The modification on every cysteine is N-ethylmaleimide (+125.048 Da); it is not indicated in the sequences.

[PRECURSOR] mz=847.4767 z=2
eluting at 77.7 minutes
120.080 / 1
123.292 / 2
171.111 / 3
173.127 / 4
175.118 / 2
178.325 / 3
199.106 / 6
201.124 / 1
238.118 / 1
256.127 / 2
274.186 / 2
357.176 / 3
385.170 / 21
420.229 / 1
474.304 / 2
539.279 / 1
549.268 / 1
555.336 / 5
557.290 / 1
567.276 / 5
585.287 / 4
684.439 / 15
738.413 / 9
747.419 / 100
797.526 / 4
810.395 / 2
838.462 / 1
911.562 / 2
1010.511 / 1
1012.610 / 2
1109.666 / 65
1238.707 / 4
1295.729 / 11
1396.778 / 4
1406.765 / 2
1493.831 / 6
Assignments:
  175.118 y1
  274.186 y2
  474.304 y4
  684.439 y6
  797.526 y7
  911.562 y8
  1012.610 y9
  1109.666 y10
  555.336 y10++
  1238.707 y11
  1295.729 y12
  1396.778 y13
  1493.831 y14
  747.419 y14++
  201.124 b2
  585.287 b6
  1010.511 b10
  738.413 y14-H2O++
  567.276 b6-H2O
  173.127 a2
  557.290 a6
  838.462 precursor-H2O++
  171.111 internal-PT-CO
  199.106 internal-PT
  238.118 internal-PTG-H2O
  256.127 internal-PTG
  385.170 internal-PTGE
First choice: SLPTGEPTNLPLSLVR
How sure: near certain
Could also be: -
Mods: none
Chemical formula: C75H128N20O24
Calculated monoisotopic mass: 1692.9410 Da
Protein match: BY PROTMAP: gi|472584962|gb|EMS22537.1| Bestrophin/UPF0187 family protein [Rhodosporidium toruloides NP11] gi|647400902|emb|CDR46757.1| RHTO0S13e01112g1_1 [Rhodosporidium toruloides] (FGENESH: predicted gene_16.104, A0A0K3CR88)
Protein positions: 222-237
Organism: Rhodotorula toruloides
Order not fixed by the main ion series: S1-L2, P11-L12, S13-L14

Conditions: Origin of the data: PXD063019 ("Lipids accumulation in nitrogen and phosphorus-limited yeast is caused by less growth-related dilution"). Species in the dataset: Yarrowia lipolytica and Rhodotorula toruloides. Conditions of this sample: strain: IFO0880; material: cells; method: label-free data-dependent acquisition, Orbitrap Fusion Lumos. Proteolysis: trypsin. Which fragmentation method? HCD.